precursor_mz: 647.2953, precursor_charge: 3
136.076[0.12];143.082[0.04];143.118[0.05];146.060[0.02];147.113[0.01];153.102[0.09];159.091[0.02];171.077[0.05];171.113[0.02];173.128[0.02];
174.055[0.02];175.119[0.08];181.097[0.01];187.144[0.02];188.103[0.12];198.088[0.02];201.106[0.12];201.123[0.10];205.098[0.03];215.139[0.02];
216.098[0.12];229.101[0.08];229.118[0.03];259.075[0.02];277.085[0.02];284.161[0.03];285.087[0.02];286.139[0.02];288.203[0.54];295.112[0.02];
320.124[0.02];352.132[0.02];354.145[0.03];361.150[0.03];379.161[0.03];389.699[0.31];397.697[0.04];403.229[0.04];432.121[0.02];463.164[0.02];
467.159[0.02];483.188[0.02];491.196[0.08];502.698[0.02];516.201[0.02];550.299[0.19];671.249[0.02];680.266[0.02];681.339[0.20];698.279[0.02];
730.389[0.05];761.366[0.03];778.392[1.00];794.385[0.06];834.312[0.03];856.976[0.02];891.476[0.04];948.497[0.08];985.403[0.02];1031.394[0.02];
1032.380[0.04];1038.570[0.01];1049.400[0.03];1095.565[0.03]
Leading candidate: NTYW[+3.9949]EM[+15.9949]FGLPMFDLR
Confidence in the match: very likely
PTMs: oxidation to kynurenine on W4 and oxidation on M6
Formula: C89H126N20O25S2
Error: -0.2 ppm
Matched intensity: 85%
Bonds covered: 12 of 14
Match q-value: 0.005
Precursor neutral mass: 1938.864 Da
Fragment assignments: 136.076 (imm. Y) | 143.118 (internal GL-CO) | 159.091 (imm. W) | 171.113 (internal GL) | 175.119 (y1) | 188.103 (a2) | 198.088 (b2-H2O) | 201.106 (internal PM-CO) | 201.123 (internal DL-CO) | 205.098 (internal FG) | 216.098 (b2) | 229.101 (internal PM) | 229.118 (internal DL) | 259.075 (internal EM[+15.9949]-H2O) | 277.085 (internal EM[+15.9949]) | 288.203 (y2) | 295.112 (internal M[+15.9949]F) | 320.124 (internal W[+3.9949]E) | 352.132 (internal M[+15.9949]FG) | 354.145 (internal YW[+3.9949]) | 361.150 (b3-H2O) | 379.161 (b3) | 389.699 (y6^2+) | 403.229 (y3) | 467.159 (internal W[+3.9949]EM[+15.9949]) | 483.188 (internal YW[+3.9949]E) | 491.196 (internal PMFD) | 550.299 (y4) | 680.266 (b5-H2O) | 681.339 (y5) | 698.279 (b5) | 761.366 (y6-NH3) | 778.392 (y6) | 891.476 (y7) | 948.497 (y8) | 985.403 (b8-CH4SO) | 1031.394 (b8-H2O) | 1032.380 (b8-NH3) | 1049.400 (b8) | 1095.565 (y9)

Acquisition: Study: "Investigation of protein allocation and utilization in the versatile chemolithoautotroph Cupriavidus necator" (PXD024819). Origin (species): Cupriavidus necator H16. Bead-beating lysis in urea/TEAB, DTT reduction, chloroacetamide alkylation, Lys-C and trypsin digestion, SPE cleanup; nanoLC C18 (50 cm) 90 min gradient on Q Exactive HF, data-dependent top-8 acquisition, label-free. The sample: strain: H16 (DSM 428); genome: GCA_000009285.2; material: whole cells; setting: chemostat steady state; medium: minimal medium, ammonium limitation (fructose carbon source); dilution rate: 0.20 per hour. The protease here was trypsin. Instrument: Q Exactive HF (fragmentation by HCD).